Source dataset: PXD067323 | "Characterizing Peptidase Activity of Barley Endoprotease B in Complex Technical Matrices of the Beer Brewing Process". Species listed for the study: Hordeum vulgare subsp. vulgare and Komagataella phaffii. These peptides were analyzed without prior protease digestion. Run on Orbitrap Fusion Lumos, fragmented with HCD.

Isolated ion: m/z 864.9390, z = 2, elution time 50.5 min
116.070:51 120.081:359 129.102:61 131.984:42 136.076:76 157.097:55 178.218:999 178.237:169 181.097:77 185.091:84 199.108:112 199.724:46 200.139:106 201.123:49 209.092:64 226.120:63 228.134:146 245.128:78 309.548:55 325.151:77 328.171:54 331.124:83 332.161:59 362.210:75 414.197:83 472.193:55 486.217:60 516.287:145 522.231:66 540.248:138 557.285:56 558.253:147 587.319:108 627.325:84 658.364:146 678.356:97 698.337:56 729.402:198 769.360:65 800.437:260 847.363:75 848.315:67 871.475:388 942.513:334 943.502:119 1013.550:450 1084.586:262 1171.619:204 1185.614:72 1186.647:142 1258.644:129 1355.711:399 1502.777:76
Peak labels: immonium F = 120.081; int(PS-CO) = 157.097; int(PS) = 185.091; a2 = 199.108; b2-H2O = 209.092; int(PF) = 245.128; int(GGGR) = 328.171; int(FPS) = 332.161; int(PSSAA) = 414.197; y6 = 516.287; b5-H2O = 540.248; b5 = 558.253; y8 = 658.364; y17^2+ = 678.356; y9 = 729.402; y10 = 800.437; y11 = 871.475; y12 = 942.513; y13 = 1013.550; y14 = 1084.586; y15 = 1171.619; y16 = 1258.644; y17 = 1355.711; y18 = 1502.777
Best candidate: EPFPSSAAAAAAAAGGGGRL
Probability correct: 0.99
Mods: none | Chemical formula: C74H117N23O25 | Calculated mass: 1727.8591 Da | Share of listed intensity explained: 57% | Bonds covered: 12 of 19 | Species: Hordeum vulgare | Measured neutral mass: 1727.863 Da | Residues the ladder does not order: E1-P2, G15-L20